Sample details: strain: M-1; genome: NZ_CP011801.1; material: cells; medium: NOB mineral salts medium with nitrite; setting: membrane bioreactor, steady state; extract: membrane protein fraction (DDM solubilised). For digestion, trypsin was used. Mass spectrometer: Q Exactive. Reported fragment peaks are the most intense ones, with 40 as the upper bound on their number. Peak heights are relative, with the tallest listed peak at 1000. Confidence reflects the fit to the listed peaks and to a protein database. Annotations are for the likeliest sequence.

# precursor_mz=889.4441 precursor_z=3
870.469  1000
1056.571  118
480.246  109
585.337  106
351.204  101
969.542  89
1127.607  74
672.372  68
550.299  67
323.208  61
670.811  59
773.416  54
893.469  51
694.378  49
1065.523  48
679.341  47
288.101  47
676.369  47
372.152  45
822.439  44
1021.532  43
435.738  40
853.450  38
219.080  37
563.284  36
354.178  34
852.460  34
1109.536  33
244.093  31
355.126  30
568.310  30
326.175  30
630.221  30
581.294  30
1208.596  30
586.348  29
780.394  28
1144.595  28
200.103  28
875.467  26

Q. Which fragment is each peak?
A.
m/z 200.103: b3
m/z 219.080: internal M(ox)A
m/z 244.093: internal QD
m/z 351.204: internal PGPV
m/z 354.178: b5
m/z 372.152: internal QQD
m/z 435.738: y8++
m/z 480.246: internal PGPVE
m/z 550.299: b7
m/z 568.310: y5-NH3
m/z 581.294: internal PGPVET
m/z 585.337: y5
m/z 672.372: y6
m/z 679.341: b8
m/z 773.416: y7
m/z 780.394: b9
m/z 852.460: y8-H2O
m/z 853.450: y8-NH3
m/z 870.469: y8
m/z 875.467: b10-H2O
m/z 893.469: b10
m/z 969.542: y9
m/z 1021.532: b11
m/z 1056.571: y10
m/z 1127.607: y11

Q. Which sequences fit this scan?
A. AGAPGPVETIQQDQM(ox)ASVPTSPAIER (confidence 0.99)

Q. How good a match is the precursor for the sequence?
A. theoretical_mz=889.4412; error=+3.3 ppm.

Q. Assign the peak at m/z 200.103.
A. The ion b3 accounts for m/z 200.103: the first 3 residues (AGA), charge 1+.

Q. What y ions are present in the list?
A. y5, y6, y7, y8, y9, y10 and y11.

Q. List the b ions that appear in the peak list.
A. b3, b5, b7, b8, b9, b10 and b11.